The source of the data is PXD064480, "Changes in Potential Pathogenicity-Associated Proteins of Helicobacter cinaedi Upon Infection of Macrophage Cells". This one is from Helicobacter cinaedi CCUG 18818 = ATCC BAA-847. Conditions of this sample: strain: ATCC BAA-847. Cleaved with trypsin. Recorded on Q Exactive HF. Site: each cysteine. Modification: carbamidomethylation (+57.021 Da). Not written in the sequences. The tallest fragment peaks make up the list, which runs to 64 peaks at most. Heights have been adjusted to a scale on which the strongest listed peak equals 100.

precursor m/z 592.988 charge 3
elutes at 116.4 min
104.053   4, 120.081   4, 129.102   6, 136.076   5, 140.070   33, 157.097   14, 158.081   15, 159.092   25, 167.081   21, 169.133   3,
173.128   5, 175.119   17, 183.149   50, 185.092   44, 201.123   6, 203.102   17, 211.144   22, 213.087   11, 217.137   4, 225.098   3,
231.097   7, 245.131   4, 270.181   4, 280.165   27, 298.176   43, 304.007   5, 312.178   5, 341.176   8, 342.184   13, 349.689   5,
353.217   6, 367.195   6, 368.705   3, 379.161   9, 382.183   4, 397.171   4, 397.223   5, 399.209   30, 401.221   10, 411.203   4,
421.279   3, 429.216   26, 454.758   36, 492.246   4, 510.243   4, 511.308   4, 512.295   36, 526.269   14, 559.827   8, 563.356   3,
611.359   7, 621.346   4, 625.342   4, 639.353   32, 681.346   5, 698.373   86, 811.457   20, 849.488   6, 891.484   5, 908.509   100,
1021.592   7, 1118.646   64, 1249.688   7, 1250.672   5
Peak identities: 175.119 is y1; 312.178 is y2; 399.209 is y3; 512.295 is y4; 698.373 is y5; 349.689 is y5²⁺; 811.457 is y6; 908.509 is y7; 454.758 is y7²⁺; 1021.592 is y8; 1118.646 is y9; 559.827 is y9²⁺; 1249.688 is y10; 625.342 is y10²⁺; 231.097 is b2; 382.183 is y3-NH3; 681.346 is y5-NH3; 341.176 is y5-NH3²⁺; 397.223 is y6-H2O²⁺; 891.484 is y7-NH3; 213.087 is b2-H2O; 397.171 is b4-H2O; 203.102 is a2; 157.097 is int. PS-CO; 167.081 is int. PS-H2O; 173.128 is int. SL-CO; 183.149 is int. PL-CO; 185.092 is int. PS; 201.123 is int. SL; 211.144 is int. PL; 217.137 is int. LM-CO; 225.098 is int. SH; 245.131 is int. LM; 280.165 is int. PSL-H2O; 298.176 is int. PSL; 342.184 is int. LMP; 421.279 is int. PLPI; 429.216 is int. PSLM; 526.269 is int. PSLMP; 639.353 is int. PSLMPL; 104.053 is imm M; 159.092 is imm W
Candidates: {"ETPSLMPLPIWLSHR": "99%"}
Mods: none | Elemental formula: C82H129N21O21S | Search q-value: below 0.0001 | Taxon: Helicobacter cinaedi | Measured neutral mass: 1775.942 Da